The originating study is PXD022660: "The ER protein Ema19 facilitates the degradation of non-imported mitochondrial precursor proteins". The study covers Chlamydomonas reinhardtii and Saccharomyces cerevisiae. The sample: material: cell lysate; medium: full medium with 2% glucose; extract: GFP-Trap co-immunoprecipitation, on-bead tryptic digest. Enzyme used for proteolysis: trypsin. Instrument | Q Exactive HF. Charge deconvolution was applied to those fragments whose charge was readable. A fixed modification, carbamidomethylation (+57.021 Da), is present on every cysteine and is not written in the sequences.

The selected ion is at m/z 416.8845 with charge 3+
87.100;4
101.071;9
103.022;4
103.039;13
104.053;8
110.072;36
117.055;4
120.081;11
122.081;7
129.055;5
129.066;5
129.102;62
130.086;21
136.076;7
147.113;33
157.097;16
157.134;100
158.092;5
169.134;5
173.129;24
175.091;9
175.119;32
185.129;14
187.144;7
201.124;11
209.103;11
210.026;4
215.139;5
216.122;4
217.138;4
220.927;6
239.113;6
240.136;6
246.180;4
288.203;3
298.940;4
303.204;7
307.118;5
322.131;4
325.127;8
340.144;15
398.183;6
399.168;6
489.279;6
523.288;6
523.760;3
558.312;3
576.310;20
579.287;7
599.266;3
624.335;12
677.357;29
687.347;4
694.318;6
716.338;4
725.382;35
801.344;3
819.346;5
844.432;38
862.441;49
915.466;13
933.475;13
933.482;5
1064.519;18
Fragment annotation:
104.053  M immonium
110.072  H immonium
129.102  y1-H2O
130.086  y1-NH3
136.076  Y immonium
147.113  y1
157.097  internal GV
157.134  a2
185.129  b2
209.103  internal AH
239.113  internal HT
246.180  y2
303.204  y3
340.144  internal MAH
523.288  y5
523.760  y10-H2O^2+
624.335  y6
725.382  y7
844.432  y8-H2O
862.441  y8
915.466  y9-H2O
933.482  y9
1064.519  y10
Proposed sequence: AIMAHTTGYGVK
ID confidence: confident
Calculated mass: 1247.6332 Da
Source protein: eIF-2-alpha kinase activator GCN1 (GCN1, P33892)
Residues: 1435-1446